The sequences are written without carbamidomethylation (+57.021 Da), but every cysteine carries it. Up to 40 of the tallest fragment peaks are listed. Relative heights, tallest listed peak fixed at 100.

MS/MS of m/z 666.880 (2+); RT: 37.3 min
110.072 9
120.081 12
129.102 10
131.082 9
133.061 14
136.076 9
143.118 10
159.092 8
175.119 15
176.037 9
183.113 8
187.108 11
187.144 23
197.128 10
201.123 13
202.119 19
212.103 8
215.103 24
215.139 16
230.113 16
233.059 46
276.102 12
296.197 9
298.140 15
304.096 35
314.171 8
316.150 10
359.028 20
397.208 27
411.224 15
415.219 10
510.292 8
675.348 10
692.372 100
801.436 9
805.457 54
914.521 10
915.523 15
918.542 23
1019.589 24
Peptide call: VDVTIIPSGLYR
Match probability: 0.99
Modifications: none
Molecular formula: C61H101N15O18
Calculated monoisotopic mass: 1331.7449 Da
Matched intensity: 57%
Backbone bonds with an ion: 6 of 11
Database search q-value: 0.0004
Observed mass: 1331.745 Da
Identified fragments:
136.076: imm(Y)
175.119: y1
183.113: internal-VT-H2O
187.108: a2
187.144: internal-TI-CO
197.128: internal-TI-H2O
201.123: internal-VT
215.103: b2
215.139: internal-TI
298.140: internal-DVT-H2O
314.171: b3
316.150: internal-DVT
397.208: b4-H2O
415.219: b4
675.348: y6-NH3
692.372: y6
805.457: y7
918.542: y8
1019.589: y9

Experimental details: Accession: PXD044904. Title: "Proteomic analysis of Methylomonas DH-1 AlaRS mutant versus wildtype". Biological source: Methylomonas sp. The study asks why a single-point mutation (L219M) in alanyl-tRNA synthetase raises lactate tolerance in the methanotroph Methylomonas sp. DH-1. Whole-cell proteomes of strains carrying wild-type AlaRS or AlaRS L219M were compared under normal growth and lactate stress. Cell lysate proteins (100 µg) in TEAB reduced with DTT, alkylated with IAA, trypsin-digested, desalted on Oasis HLB; nanoLC on PepMap C18 50 cm, 130 min gradient; Q Exactive Plus positive mode, data-dependent top 12. The sample: strain: DH-1; material: cells; medium: nitrate mineral salts medium with 20% methane. Proteins were cut into peptides with trypsin. The instrument in this experiment was Q Exactive Plus; ions were fragmented by HCD.